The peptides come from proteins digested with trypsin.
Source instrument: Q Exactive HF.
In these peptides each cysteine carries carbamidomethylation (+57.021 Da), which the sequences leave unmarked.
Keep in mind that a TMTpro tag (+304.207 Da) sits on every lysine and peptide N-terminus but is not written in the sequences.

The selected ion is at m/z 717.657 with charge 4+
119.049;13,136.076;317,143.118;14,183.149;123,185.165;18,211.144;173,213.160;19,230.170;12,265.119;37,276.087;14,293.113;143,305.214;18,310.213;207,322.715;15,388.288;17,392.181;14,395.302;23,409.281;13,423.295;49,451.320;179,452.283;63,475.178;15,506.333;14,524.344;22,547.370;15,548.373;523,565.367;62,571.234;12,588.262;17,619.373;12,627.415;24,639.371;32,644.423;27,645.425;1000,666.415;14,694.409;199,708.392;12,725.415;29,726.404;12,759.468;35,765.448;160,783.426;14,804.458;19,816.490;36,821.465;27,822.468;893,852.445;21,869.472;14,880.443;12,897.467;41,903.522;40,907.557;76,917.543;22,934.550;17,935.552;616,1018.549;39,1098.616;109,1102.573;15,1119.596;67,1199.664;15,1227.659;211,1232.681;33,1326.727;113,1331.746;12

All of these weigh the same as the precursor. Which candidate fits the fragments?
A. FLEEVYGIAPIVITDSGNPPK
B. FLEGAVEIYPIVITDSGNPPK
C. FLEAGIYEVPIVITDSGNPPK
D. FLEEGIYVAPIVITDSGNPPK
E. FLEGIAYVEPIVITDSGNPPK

FLEAGIYEVPIVITDSGNPPK, listed as C.

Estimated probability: 99%
Explained peaks: 645.43 -> y3, 822.47 -> b5, 935.55 -> b6, 548.37 -> y2, 136.08 -> Imm-Y, 1227.66 -> b8, 310.21 -> VPI internal, 694.41 -> b3, 451.32 -> y1, 211.14 -> PI internal, 765.45 -> b4, 293.11 -> YE internal, 183.15 -> PI-CO internal, 1326.73 -> b9, 1098.62 -> b7, 907.56 -> a6, 1119.60 -> y8, 452.28 -> b1, 565.37 -> b2, 423.30 -> PIVI internal, 903.52 -> y6, 1018.55 -> y7, 265.12 -> YE-CO internal, 816.49 -> y5, 759.47 -> y4, 1232.68 -> y9, 639.37 -> PIVITD internal, 627.42 -> y3-H2O, 524.34 -> PIVIT internal, 917.54 -> b6-H2O, 213.16 -> IV internal, 804.46 -> b5-H2O, 305.21 -> cleaved tag, 185.17 -> IV-CO internal, 1199.66 -> y20-H2O++, 1102.57 -> y8-NH3, 666.42 -> a3, 392.18 -> YEV internal, 409.28 -> VPIV internal, 1331.75 -> y10